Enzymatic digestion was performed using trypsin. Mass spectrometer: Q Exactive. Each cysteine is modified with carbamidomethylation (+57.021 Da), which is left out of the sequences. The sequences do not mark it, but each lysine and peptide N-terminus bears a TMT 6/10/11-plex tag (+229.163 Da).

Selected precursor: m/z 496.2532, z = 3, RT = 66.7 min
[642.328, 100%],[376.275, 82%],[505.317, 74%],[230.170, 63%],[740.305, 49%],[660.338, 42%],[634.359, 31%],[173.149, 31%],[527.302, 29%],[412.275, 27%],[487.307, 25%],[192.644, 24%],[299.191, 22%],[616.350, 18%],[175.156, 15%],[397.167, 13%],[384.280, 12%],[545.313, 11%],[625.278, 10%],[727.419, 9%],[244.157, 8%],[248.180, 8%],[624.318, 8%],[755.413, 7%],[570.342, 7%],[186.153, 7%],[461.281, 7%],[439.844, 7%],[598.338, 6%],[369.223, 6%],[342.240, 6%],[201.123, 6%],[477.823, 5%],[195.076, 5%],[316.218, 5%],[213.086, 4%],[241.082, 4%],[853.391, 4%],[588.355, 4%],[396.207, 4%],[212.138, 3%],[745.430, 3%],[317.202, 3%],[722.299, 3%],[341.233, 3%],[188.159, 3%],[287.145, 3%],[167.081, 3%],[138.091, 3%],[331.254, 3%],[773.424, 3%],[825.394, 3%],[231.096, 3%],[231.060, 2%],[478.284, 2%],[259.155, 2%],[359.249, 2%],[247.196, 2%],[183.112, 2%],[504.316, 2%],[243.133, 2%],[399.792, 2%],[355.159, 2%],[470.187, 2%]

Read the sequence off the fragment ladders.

Precursor record: m/z 496.2532 | charge 3+ | neutral mass 1485.738 Da.

y ladder (C-terminus first), start = water + proton (19.018):
y1 376.275: +357.257 = K(+229.16)
y2 505.317: +129.042 = E
y3 634.359: +129.042 = E
From the last y ion up to MH+: 852.39 = unidentified residues

The b series is read from the N-terminus and starts from a proton (1.007):
b1 397.167: +396.160 = S(+79.97) with the terminal +229.16
b3 625.278: +228.111 = a gap, perhaps D + L/I, or E + V, or M + P
b4 740.305: +115.027 = D
b5 853.391: +113.086 = L/I
Last b ion to MH+ minus water: 615.34 = unidentified residues

These singly charged ions give only part of the sequence: S(ph)[228.111 Da]DLEEK. Leu and Ile weigh the same, so both are written L.

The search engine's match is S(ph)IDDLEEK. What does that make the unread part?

The gap of 228.111 is ID, calculated 228.111.
Its calculated mass is 1485.737 Da, and the precursor gives 1485.738.

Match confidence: very strong, 99%
Ions assigned:
- y1, 376.275
- y2, 505.317
- y3, 634.359
- b1, 397.167
- b3, 625.278
- b4, 740.305
- b5, 853.391
- y1-NH3, 359.249
- y2-H2O, 487.307
- y2-H2O++, 244.157
- y3-H2O, 616.350
- b2-H3PO4, 412.275
- b3-H3PO4, 527.302
- b4-H3PO4, 642.328
- b4-H2O, 722.299
- b5-H3PO4, 755.413
- a5, 825.394
- internal DD, 231.060
- internal LE, 243.133
- tag ion, 230.170